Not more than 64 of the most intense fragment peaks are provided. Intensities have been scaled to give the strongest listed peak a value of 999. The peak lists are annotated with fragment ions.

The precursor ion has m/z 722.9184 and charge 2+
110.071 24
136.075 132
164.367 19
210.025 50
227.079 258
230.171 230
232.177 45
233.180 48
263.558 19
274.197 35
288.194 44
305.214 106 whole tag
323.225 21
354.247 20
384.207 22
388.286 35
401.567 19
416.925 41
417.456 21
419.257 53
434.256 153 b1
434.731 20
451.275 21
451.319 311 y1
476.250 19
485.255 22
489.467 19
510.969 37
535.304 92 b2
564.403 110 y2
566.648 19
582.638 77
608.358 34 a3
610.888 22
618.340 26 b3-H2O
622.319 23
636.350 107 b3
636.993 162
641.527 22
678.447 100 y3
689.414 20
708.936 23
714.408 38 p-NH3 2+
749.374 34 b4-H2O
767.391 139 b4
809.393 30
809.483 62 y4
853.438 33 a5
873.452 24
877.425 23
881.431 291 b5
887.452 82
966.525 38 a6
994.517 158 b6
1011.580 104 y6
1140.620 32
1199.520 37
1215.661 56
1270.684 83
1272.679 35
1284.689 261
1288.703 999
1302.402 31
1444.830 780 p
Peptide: [+304.2071]-ETTMNIK[+304.2071]
Posterior probability: 0.99
Modifications: a TMTpro tag on the N-terminus and a TMTpro tag on K7; Chemical formula: C50[13C]14H111N11[15N]4O19S; Bonds covered: 6 of 6; Observed mass: 1443.822 Da; Order not shown by the fragments: none

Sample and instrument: The proteins had been digested by trypsin. Mass spectrometer used: Orbitrap Exploris 480. Charge deconvolution was applied to those fragments whose charge was readable.